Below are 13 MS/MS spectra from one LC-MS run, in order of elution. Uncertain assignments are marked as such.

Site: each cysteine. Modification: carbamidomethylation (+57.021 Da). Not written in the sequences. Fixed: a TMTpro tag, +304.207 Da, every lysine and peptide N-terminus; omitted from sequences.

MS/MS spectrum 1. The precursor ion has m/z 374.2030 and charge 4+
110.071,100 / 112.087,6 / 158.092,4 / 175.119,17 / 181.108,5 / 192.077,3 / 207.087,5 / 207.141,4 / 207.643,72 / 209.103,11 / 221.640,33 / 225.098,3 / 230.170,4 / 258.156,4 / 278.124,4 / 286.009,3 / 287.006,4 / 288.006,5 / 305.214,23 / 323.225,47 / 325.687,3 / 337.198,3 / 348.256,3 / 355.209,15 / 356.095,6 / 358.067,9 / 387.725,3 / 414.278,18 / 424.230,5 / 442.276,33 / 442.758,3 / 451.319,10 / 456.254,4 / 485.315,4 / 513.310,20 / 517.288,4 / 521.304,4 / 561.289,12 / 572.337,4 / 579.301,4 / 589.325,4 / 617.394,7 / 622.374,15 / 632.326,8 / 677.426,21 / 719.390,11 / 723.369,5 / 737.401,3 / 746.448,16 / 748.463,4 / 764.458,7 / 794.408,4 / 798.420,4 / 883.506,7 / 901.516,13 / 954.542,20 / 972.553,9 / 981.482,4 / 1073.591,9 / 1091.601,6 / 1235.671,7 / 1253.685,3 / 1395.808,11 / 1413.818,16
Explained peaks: none
Possible identities: no reliable match

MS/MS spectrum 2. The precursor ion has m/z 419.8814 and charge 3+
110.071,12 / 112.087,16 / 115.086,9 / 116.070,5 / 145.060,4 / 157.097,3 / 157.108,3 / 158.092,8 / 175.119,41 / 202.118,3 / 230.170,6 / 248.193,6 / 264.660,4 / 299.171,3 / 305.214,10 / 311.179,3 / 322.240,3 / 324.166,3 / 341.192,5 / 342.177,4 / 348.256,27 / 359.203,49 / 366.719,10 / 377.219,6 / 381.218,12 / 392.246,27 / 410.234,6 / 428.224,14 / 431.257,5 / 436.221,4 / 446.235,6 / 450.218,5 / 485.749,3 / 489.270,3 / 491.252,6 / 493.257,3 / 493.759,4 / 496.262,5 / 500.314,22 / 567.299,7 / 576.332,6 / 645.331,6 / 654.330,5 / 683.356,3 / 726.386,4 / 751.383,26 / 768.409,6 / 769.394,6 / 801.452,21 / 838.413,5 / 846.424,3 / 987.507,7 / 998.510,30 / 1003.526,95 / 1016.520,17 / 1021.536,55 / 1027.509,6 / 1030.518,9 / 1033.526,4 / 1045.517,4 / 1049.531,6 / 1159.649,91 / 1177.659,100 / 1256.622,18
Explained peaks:
immonium R-NH3: 112.087
y1-H2O: 157.108
y1-NH3: 158.092
y1: 175.119
intact tag: 305.214
y3-H2O: 341.192
y3-NH3: 342.177
y3: 359.203
b4²⁺: 366.719
b1: 392.246
y4-H3PO4: 428.224
b5²⁺: 450.218
b3: 576.332
y7-H3PO4: 768.409
b5-H3PO4: 801.452
Possible identities:
1. SPSRS(+79.97)PSR, likely, 80%

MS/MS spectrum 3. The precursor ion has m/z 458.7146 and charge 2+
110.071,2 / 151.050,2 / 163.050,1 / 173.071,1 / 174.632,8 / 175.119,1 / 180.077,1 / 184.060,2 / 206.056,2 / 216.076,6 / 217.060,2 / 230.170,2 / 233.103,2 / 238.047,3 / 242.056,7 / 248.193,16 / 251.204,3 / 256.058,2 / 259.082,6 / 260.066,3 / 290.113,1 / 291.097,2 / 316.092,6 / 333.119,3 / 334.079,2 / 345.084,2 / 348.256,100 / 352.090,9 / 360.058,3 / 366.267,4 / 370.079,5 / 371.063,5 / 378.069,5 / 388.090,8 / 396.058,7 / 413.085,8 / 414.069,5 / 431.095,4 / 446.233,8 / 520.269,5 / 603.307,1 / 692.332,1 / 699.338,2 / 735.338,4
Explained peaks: none
Possible identities: unassigned

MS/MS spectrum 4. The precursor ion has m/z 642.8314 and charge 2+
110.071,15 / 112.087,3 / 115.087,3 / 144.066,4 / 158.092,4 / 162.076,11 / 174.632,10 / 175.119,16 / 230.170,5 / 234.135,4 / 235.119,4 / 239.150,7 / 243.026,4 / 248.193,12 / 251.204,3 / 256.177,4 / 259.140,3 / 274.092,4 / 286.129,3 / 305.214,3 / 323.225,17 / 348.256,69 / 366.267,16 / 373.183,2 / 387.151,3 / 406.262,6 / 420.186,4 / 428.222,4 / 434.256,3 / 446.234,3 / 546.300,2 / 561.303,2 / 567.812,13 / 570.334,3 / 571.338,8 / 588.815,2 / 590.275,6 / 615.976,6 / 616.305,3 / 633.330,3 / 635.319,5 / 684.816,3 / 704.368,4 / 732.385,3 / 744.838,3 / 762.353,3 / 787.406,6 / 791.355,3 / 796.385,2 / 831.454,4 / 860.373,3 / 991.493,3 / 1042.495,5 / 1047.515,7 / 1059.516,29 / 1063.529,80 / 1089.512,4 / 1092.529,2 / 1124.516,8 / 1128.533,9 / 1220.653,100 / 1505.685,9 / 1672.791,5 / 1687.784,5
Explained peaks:
immonium R-NH3: 112.087
y1-NH3: 158.092
y1: 175.119
y2-NH3: 259.140
intact tag: 305.214
y3-NH3: 373.183
a1: 406.262
b1: 434.256
y5: 546.300
y6-NH3: 616.305
y6: 633.330
y7: 704.368
b5-CH4SO: 732.385
y8-CH4SO: 787.406
b5: 796.385
b6-CH4SO: 831.454
b8-H2O: 1092.529
Possible identities:
1. EM(+15.99)ASGVNTR, probable, 90%
Theoretical neutral mass: 1283.6464 Da
Bonds covered: 6 of 8
Taxon: Rattus norvegicus

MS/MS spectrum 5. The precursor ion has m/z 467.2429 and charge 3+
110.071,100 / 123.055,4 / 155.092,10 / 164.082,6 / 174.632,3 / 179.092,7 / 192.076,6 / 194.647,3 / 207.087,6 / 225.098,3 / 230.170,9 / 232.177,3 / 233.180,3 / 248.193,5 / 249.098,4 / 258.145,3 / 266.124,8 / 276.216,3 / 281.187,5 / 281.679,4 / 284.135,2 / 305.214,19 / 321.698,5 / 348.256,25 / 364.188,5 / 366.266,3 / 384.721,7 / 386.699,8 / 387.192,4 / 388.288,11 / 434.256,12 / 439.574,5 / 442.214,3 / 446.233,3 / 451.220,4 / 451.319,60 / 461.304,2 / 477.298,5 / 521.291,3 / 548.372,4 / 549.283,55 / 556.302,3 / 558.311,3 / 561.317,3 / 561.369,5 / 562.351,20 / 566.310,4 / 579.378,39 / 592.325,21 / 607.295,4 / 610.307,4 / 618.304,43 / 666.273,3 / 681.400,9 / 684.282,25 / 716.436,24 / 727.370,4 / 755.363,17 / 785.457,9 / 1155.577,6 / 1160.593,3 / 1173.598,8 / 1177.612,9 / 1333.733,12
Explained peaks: none
Possible identities: unidentified

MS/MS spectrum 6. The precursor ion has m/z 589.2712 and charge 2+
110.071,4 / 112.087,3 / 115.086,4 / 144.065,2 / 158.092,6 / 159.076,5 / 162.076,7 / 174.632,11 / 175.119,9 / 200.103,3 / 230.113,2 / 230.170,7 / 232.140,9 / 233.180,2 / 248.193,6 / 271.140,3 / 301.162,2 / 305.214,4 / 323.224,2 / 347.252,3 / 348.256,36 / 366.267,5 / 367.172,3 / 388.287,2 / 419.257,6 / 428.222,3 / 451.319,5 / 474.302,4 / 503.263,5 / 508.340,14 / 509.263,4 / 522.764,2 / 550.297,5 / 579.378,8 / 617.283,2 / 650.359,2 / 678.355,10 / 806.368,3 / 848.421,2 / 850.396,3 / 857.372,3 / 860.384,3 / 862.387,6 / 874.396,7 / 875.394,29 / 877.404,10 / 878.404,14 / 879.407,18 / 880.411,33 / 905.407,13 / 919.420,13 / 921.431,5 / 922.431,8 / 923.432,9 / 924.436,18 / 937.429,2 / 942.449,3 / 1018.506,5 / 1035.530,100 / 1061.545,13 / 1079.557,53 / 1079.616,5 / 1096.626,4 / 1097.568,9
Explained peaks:
immonium R-NH3: 112.087
y1-NH3: 158.092
y1: 175.119
y2: 232.140
y3-H3PO4: 301.162
intact tag: 305.214
b1: 419.257
b2: 550.297
a3: 650.359
b3: 678.355
b5-H3PO4: 848.421
Possible identities:
1. NMQTS(+79.97)GR, possible, 50%
2. NMQT(+79.97)SGR, unlikely, 5%
The peaks do not settle the modification site.

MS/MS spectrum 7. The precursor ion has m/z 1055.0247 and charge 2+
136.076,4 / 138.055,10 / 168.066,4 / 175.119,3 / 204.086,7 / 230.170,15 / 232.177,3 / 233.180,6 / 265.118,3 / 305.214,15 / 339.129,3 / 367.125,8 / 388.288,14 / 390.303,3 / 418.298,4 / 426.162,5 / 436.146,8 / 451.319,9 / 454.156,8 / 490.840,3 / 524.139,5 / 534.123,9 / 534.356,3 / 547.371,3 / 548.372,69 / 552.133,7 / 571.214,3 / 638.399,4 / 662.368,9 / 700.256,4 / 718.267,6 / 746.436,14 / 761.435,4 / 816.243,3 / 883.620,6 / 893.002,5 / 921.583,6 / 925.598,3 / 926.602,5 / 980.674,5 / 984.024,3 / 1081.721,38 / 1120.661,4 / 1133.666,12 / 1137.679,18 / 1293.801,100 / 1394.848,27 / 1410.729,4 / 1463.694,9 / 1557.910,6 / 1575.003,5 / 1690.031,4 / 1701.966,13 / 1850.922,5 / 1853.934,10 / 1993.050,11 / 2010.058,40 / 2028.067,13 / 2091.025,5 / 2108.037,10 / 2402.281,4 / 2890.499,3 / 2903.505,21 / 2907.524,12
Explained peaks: none
Possible identities: unidentified

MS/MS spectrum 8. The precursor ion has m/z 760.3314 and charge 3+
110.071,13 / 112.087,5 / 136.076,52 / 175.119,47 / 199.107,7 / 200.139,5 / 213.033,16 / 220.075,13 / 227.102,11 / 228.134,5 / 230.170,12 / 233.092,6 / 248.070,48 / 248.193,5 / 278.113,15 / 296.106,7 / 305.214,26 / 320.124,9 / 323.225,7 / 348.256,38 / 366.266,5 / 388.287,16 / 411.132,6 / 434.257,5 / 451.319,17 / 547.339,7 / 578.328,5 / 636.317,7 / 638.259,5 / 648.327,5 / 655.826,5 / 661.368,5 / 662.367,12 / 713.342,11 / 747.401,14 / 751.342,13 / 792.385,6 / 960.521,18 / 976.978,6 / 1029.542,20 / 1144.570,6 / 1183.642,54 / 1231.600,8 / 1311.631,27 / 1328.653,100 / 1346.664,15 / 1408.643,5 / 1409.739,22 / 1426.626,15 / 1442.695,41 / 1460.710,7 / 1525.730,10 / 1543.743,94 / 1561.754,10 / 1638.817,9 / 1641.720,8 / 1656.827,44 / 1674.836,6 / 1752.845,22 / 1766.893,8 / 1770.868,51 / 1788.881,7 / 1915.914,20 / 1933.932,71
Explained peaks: none
Possible identities: none found

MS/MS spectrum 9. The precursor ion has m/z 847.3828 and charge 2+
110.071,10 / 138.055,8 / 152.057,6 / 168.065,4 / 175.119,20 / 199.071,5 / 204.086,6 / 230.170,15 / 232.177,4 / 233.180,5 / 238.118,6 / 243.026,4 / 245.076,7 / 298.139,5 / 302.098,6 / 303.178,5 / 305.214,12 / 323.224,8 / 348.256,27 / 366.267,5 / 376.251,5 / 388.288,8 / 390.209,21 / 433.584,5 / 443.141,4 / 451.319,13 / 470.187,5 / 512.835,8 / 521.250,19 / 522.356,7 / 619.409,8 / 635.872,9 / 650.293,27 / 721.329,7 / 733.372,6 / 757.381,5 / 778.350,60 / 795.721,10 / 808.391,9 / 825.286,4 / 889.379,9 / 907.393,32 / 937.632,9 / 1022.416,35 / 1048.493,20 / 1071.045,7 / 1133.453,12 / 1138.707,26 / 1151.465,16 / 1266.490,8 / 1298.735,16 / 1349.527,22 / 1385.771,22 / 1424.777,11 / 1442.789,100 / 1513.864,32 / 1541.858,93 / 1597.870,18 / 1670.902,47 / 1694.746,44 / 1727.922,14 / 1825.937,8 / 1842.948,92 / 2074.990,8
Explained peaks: none
Possible identities: unassigned

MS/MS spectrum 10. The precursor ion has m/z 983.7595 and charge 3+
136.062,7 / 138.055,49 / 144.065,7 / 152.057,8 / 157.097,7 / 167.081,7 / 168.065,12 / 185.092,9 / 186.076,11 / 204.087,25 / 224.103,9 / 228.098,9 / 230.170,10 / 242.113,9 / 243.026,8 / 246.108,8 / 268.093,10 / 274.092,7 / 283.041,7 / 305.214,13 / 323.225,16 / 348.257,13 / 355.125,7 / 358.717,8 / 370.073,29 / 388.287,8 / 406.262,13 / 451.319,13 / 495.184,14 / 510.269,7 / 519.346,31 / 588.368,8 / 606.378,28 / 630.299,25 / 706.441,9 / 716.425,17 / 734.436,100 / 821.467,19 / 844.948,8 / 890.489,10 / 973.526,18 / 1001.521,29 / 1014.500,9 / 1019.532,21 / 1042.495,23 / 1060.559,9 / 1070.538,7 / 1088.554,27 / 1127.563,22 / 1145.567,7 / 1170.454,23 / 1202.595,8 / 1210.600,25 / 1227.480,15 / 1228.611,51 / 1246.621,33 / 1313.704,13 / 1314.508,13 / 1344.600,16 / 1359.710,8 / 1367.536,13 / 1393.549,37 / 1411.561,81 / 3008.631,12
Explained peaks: none
Possible identities: no reliable match

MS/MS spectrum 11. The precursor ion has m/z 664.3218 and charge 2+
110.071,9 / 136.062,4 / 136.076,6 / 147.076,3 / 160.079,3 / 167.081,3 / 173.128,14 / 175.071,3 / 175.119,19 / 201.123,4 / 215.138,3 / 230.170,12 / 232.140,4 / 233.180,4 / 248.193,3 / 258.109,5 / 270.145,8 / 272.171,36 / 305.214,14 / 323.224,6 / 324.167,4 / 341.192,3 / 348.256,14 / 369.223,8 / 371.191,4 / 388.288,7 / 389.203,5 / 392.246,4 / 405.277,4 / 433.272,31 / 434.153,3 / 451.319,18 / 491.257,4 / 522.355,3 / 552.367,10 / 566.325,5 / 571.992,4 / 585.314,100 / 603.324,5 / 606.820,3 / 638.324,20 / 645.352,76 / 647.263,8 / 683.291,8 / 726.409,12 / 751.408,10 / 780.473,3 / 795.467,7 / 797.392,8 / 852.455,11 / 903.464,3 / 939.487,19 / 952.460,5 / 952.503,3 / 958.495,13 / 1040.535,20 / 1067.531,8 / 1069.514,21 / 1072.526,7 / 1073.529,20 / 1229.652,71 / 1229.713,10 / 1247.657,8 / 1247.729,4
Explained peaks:
y1: 175.119
y2: 272.171
intact tag: 305.214
y3-H3PO4: 341.192
a1: 405.277
b1: 433.272
y5-H3PO4: 585.314
b3: 645.352
y5: 683.291
y7-H3PO4: 797.392
b6-H3PO4: 958.495
Possible identities:
1. QPDPFS(+79.97)PR, likely, 75%

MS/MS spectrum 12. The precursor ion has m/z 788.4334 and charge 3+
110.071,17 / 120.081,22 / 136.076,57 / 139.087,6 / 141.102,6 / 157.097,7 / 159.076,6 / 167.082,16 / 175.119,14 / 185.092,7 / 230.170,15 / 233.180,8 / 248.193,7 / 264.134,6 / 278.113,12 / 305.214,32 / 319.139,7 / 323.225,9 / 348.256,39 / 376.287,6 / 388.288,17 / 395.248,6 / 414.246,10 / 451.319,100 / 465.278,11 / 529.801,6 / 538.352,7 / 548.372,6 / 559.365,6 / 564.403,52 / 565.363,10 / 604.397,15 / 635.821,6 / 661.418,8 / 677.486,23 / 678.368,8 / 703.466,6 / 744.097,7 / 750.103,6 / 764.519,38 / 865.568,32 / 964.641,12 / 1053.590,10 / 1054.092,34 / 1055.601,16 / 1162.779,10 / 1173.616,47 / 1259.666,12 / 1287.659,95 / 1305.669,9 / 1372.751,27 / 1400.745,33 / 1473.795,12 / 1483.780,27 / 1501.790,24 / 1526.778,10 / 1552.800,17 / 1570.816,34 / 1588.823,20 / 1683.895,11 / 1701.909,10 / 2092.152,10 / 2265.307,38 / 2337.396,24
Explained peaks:
intact tag: 305.214
b4²⁺: 395.248
y1: 451.319
b6-H3PO4²⁺: 465.278
b7-H3PO4²⁺: 529.801
y2: 564.403
y3: 677.486
y4: 764.519
y5: 865.568
b8-H3PO4: 1173.616
b9-H3PO4: 1287.659
b10-H3PO4: 1400.745
b11-H3PO4: 1501.790
b12-H3PO4: 1588.823
b13-H3PO4: 1701.909
Possible identities:
1. RLNTAS(+79.97)EDNLTSLLK, confident, 98%
Theoretical neutral mass: 2362.2754 Da
Bonds covered: 6 of 14
Taxon: Rattus norvegicus

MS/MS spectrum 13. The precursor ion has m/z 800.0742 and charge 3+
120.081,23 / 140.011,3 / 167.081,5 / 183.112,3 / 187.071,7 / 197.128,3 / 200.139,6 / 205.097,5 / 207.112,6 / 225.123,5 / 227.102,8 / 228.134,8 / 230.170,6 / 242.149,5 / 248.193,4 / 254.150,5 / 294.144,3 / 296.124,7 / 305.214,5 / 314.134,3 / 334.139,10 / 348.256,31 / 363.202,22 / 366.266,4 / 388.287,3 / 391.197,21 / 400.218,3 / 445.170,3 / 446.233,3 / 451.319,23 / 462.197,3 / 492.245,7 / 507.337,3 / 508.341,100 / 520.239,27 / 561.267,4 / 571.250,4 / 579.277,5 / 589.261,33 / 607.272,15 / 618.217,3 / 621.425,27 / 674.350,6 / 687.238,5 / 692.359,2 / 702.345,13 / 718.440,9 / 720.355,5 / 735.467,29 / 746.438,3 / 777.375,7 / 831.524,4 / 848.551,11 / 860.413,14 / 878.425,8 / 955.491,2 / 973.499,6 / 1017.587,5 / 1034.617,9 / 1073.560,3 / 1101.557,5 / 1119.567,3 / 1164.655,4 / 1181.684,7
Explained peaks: none
Possible identities: unassigned

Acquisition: Source species: Rattus norvegicus. Sample conditions: material: hippocampus; time: aged (70 weeks old at start); extract: phosphopeptide enrichment; tmt mix: ethanol gavage and water gavage rats; fraction: 5. The digest was prepared with trypsin. The data come from Q Exactive HF.